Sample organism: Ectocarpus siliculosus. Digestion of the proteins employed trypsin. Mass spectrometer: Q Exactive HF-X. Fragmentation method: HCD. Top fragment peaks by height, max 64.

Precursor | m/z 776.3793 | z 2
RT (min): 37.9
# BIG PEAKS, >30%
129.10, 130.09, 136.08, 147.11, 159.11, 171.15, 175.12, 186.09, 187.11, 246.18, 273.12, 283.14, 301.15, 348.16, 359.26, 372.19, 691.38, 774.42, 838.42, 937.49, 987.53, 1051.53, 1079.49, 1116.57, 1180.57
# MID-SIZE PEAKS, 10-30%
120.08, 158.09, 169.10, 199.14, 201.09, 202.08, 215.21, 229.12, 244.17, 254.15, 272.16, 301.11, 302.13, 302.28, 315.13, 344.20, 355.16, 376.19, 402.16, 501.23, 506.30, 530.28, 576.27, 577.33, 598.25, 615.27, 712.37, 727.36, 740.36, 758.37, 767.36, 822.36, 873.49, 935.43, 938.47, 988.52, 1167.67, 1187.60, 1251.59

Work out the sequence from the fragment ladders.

Taking the precursor at m/z 776.3793 with its charge of 2+, we get a neutral mass of 1550.744 Da.

In the y series, reading runs from the C-terminus and begins at water plus a proton (19.018):
y1 147.11: +128.09 = K
y2 246.18: +99.07 = V
y3 359.26: +113.08 = L/I
y4 506.30: +147.04 = M(+15.99)
y5 577.33: +71.03 = A
y6 691.38: +114.05 = N
y7 838.42: +147.04 = M(+15.99)
y8 937.49: +99.07 = V
y9 1051.53: +114.04 = N
y10 1180.57: +129.04 = E
End of the y ladder to MH+: 371.18 = an unresolved gap

b ions read from the N-terminal end; the starting point is a proton (1.007):
b2 187.11: +186.10 = possibly S + V
b3 301.15: +114.04 = N
b4 372.19: +71.04 = A
b5 501.23: +129.04 = E
b6 615.27: +114.04 = N

Reading, N- to C-terminus: [gap 186.10]NAENVM(+15.99)NAM(+15.99)LVK (unresolved stretches are given as masses). L stands for leucine or isoleucine, which have the same mass.

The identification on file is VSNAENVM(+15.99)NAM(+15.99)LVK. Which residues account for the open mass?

Gap 186.10 -> VS (186.100)
The peptide's calculated mass is 1550.743 Da.

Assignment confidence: 99%
Ion assignments:
m/z 129.10: y1-H2O
m/z 130.09: y1-NH3
m/z 147.11: y1
m/z 158.09: int. NA-CO
m/z 159.11: a2
m/z 169.10: b2-H2O
m/z 186.09: int. NA
m/z 187.11: b2
m/z 201.09: int. AE
m/z 202.08: int. SN
m/z 246.18: y2
m/z 273.12: int. SNA
m/z 283.14: b3-H2O
m/z 301.15: b3
m/z 315.13: int. NAE
m/z 355.16: b4-NH3
m/z 359.26: y3
m/z 372.19: b4
m/z 402.16: int. SNAE
m/z 501.23: b5
m/z 506.30: y4
m/z 577.33: y5
m/z 598.25: b6-NH3
m/z 615.27: b6
m/z 691.38: y6
m/z 774.42: y7-CH4SO
m/z 838.42: y7
m/z 873.49: y8-CH4SO
m/z 937.49: y8
m/z 987.53: y9-CH4SO
m/z 1051.53: y9
m/z 1116.57: y10-CH4SO
m/z 1180.57: y10